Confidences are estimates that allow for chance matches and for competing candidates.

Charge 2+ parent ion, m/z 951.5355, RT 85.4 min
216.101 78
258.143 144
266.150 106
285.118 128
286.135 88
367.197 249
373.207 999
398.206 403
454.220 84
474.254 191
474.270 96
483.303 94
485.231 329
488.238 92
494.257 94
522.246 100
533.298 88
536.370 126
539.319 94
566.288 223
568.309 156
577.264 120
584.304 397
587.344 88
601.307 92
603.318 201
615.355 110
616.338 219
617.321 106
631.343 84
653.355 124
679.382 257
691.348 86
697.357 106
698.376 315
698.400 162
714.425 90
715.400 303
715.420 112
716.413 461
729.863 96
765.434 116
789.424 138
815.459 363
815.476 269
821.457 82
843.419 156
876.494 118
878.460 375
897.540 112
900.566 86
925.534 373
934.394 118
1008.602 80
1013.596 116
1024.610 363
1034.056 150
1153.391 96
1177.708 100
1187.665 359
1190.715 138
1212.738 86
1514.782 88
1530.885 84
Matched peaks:
373.207,y4
474.254,y5 +T
878.460,y9
1187.665,y12 +PIV
216.101,b2 +NT
715.400,b7
925.534,b9 +PI
1024.610,b10 +V
258.143,y3-H2O
285.118,b3-H2O
398.206,b4-H2O
485.231,b5-H2O
584.304,b6-H2O
698.376,b7-NH3
897.540,a9
Rank 1: NTSLSVLPIVGTFVTPSVA 0.90
Chemical formula: C87H144N20O27 | Theoretical neutral mass: 1901.0510 Da | Error: +2.9 ppm | Share of listed intensity explained: 42% | Backbone bonds with an ion: 6 of 18 | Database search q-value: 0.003 | Protein: Uncharacterized protein (Fjoh_3442, A5FEB7) | Precursor neutral mass: 1901.056 Da | Specificity: one end was not made by the enzyme | Residues the ladder does not order: N1-T2, S3-L7, P8-I9, G11-V14, P16-A19

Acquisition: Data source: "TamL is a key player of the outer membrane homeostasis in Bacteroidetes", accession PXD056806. The sample was obtained from Flavobacterium johnsoniae. Experimental condition: medium: CYE medium. Proteolysis: trypsin. The instrument used was timsTOF Pro.